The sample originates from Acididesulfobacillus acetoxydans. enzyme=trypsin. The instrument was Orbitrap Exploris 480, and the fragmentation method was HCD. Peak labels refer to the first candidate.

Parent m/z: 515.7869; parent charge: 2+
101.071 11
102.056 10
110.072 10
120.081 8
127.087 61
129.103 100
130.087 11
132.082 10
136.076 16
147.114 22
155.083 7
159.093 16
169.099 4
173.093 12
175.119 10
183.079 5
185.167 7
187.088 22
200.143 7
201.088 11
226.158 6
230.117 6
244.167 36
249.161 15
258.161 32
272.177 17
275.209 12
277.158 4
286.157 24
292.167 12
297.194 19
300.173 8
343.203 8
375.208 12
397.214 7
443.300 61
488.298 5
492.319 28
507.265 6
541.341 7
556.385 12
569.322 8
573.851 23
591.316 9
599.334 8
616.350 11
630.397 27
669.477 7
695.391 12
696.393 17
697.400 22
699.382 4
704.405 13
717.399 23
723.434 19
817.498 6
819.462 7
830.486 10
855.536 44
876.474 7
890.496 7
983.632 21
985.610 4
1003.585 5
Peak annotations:
147.114 → y1
244.167 → y2
375.208 → y3
488.298 → y4
616.350 → y5
717.399 → y6
830.486 → y7
201.088 → b2
129.103 → y1-H2O
130.087 → y1-NH3
226.158 → y2-H2O
183.079 → b2-H2O
397.214 → b4-H2O
102.056 → a1
173.093 → a2
101.071 → immonium Q
What it could be:
1. EALTQIMPK (confidence 99%)
Mods: none
Formula: C45H79N11O14S
Precursor error: +6.2 ppm
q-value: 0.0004
From protein: Hut operon positive regulatory protein (DEACI_2584, A0A8S0W3V9)
Protein positions: 84-92
Precursor neutral mass: 1029.559 Da
Order taken from the database: E1-A2
Likely co-fragmented peptide: VWIYKGEILPAKK [z=3] - y2 275.209, b2 286.157, y4 443.300, y5 556.385, y8 855.536, y9 983.632